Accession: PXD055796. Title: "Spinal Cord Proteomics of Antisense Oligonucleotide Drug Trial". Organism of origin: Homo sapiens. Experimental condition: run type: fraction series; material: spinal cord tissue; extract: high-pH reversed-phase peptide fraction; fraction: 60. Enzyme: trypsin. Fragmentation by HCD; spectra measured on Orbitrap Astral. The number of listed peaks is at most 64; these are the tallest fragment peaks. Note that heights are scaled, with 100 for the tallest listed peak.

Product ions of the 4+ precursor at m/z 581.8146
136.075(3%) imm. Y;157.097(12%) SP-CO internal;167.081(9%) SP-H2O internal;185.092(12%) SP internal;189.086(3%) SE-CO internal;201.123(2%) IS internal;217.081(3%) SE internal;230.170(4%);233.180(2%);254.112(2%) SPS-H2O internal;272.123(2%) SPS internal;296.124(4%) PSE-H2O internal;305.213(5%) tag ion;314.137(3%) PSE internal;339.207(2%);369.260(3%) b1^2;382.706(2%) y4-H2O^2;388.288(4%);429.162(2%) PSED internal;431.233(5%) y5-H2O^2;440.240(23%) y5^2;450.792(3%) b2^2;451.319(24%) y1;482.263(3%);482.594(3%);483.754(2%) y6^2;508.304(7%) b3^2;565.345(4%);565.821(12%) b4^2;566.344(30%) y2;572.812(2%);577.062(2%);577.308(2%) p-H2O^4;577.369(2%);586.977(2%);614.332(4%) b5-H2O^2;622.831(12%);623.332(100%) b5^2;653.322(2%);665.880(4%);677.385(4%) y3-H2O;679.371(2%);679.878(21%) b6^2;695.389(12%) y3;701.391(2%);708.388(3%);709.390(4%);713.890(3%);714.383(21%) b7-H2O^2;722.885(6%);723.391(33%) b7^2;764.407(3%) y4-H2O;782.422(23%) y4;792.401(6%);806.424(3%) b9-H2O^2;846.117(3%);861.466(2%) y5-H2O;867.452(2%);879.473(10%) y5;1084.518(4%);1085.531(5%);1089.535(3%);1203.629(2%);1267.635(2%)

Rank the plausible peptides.
1. [+304.2071]-K[+304.2071]YDDDISPSEDK[+304.2071] | very strong, 99%

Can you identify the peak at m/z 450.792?
That peak, m/z 450.792, is b2^2: the first 2 residues (KY), charge 2+.

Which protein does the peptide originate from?
Kinesin light chain 1 (KLC1, Q07866), residues 156 to 167.